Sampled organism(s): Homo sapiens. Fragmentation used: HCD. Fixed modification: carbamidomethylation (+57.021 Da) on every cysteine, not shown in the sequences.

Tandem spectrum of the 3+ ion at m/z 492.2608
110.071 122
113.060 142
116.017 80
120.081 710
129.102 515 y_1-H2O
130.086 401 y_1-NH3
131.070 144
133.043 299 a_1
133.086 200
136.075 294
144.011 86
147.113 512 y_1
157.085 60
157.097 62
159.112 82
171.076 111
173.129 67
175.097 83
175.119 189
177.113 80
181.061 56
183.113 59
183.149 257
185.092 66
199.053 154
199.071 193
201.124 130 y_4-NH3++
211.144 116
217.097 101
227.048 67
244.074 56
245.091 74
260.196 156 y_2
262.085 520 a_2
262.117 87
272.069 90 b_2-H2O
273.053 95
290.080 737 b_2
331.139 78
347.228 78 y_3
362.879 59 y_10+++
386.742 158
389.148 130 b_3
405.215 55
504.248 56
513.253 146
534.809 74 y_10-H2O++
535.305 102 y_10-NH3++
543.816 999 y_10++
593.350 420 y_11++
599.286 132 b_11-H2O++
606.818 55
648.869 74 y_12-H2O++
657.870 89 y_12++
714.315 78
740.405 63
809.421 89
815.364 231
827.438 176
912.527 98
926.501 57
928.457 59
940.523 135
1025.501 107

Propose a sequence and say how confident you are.
CEVPTRLNSASLK
ID confidence: confident